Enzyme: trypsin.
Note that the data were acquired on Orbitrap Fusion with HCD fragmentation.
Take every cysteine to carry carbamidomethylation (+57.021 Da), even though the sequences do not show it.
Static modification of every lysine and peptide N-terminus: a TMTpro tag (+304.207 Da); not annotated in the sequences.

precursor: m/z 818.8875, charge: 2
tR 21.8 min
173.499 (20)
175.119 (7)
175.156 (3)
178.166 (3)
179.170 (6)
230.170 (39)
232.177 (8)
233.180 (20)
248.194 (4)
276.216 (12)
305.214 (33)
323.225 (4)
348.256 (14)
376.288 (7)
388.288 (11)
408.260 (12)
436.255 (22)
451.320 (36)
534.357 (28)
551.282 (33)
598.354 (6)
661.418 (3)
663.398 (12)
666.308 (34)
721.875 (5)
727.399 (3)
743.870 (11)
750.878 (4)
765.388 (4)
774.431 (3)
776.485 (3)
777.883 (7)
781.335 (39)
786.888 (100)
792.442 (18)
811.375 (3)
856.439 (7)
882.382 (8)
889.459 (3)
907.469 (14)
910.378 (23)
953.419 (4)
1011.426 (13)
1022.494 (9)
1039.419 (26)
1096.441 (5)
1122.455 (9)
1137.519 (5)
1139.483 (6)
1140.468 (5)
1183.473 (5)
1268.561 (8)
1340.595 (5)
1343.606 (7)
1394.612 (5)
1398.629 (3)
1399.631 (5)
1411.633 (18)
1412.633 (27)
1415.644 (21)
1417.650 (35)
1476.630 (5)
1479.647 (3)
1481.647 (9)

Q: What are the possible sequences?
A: MDDDEEM[Oxidation]K
Confidence: secure, 99%

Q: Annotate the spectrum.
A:
ion	m/z
whole tag	305.214
a1	408.260
b1	436.255
y1	451.320
y2-CH4SO	534.357
b2	551.282
y2	598.354
y3-CH4SO	663.398
b3	666.308
y3	727.399
b4	781.335
prec-CH4SO 2+	786.888
y4-CH4SO	792.442
y4	856.439
a5	882.382
y5-CH4SO	907.469
b5	910.378
a6	1011.426
y6-CH4SO	1022.494
b6	1039.419
b7-CH4SO	1122.455
y7-CH4SO	1137.519

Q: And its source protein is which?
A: ubiquitinyl hydrolase 1 (Usp9x, A0A0G2K2C7), residues 1915 to 1922; it is shared, with other genes numbering 1.

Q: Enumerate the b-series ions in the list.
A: b1, b2, b3, b4, b5 and b6.

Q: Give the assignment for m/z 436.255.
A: It is b1 at m/z 436.255: the first residue (M), charge 1+.